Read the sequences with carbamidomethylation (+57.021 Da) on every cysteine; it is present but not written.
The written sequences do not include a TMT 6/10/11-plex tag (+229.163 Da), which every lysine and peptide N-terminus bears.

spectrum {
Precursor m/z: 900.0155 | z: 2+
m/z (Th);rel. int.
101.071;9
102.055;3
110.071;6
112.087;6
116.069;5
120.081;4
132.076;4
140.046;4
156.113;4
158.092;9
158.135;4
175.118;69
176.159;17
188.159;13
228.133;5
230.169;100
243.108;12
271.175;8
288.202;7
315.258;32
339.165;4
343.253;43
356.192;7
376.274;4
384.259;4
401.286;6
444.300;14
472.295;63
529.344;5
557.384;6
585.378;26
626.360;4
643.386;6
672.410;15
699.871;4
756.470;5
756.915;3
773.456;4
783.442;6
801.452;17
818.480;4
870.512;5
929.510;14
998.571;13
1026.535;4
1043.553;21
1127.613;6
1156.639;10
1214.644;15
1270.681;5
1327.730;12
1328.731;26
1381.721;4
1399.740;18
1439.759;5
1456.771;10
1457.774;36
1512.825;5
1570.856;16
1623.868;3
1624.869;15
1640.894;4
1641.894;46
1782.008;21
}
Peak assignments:
ion	m/z
y1+ +R	175.12
y2+ +L	288.20
y3+ +L	401.29
y4+ +Q	529.34
y5+ +N	643.39
y6+ +L	756.47
y7+ +N	870.51
y8+ +Q	998.57
y9+ +E	1127.61
y10+ +S	1214.64
y11+ +L	1327.73
y12+ +E	1456.77
b1+ +L	343.25
b2+ +E	472.30
b3+ +L	585.38
b4+ +S	672.41
b5+ +E	801.45
b6+ +Q	929.51
b7+ +N	1043.55
b8+ +L	1156.64
b9+ +N	1270.68
y1-NH3+	158.09
y2-NH3+	271.18
y3-NH3+	384.26
y5-NH3+	626.36
b5-H2O+	783.44
b7-NH3+	1026.54
b10-NH3+	1381.72
a1+	315.26
a2+	444.30
a3+	557.38
a5+	773.46
internal-NL	228.13
internal-QN	243.11
internal-QNL	356.19
Q immonium	101.07
E immonium	102.06
R-NH3 immonium	112.09
whole tag	230.17
Assignment: LELSEQNLNQLLR
Conf.: 99%
Modifications: only the fixed ones
Calculated monoisotopic mass: 1798.0152 Da
Matched intensity: 69%
Backbone bonds with an ion: 12 of 12
Source protein: Liprin-alpha CC2 domain-containing protein (NEMVEDRAFT_v1g197109, A7RH89)
Position in protein: 203-215
Species: Nematostella vectensis
Neutral mass: 1798.016 Da
Order not fixed by the main ion series: none

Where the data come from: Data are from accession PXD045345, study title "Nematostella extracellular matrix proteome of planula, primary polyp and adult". Species: Nematostella vectensis. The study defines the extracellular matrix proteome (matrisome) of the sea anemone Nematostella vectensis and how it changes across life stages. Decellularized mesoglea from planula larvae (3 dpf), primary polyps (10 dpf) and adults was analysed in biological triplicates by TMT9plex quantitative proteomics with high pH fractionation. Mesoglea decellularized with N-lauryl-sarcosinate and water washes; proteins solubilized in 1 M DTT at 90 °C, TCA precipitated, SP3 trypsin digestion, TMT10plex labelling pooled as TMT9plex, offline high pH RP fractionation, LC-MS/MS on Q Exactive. Sample details: material: decellularized mesoglea (extracellular matrix). Protein cleavage by trypsin. Acquired on Q Exactive.